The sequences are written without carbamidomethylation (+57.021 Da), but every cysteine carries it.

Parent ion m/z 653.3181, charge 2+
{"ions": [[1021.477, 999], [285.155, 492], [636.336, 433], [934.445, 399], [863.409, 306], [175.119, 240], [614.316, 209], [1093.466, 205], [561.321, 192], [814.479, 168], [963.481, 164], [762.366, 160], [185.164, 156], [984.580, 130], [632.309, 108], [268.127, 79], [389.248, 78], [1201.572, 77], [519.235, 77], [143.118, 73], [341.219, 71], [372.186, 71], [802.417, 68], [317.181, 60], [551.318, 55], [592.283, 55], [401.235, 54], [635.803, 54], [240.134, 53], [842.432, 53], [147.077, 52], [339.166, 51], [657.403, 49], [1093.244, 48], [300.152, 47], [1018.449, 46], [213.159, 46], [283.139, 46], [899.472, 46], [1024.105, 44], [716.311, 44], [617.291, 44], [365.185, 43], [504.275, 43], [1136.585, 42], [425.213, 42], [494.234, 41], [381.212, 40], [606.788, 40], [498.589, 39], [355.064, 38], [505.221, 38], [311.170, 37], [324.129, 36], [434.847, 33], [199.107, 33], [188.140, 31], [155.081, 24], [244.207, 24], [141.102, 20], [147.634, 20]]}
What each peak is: 175.119 y1 +R; 389.248 y3 +TI; 504.275 y4 +D; 762.366 y6 +EE; 863.409 y7 +T; 934.445 y8 +A; 1021.477 y9 +S; 285.155 b2 +[+42.0106]-NK; 372.186 b3 +S; 268.127 b2-NH3; 425.213 b4-H2O
Putative peptide: [+42.0106]-NKSATEEDTIR
Conf.: 0.98
PTMs: acetylation on the N-terminus | Cleavages seen: 7 of 10 | Protein: LYR motif-containing protein 2 (LYRM2, Q9NU23) | Species: Homo sapiens | Precursor neutral mass: 1304.622 Da | Residues whose order the peaks leave open: N1-K2, T9-I10

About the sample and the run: Taxonomy: Homo sapiens. Experimental condition: run type: fraction series; strain: Jurkat; material: cell lysate; extract: ubiquitinated peptides (COFRADIC enrichment); method: Q Exactive. Proteins were digested with trypsin. These are HCD spectra.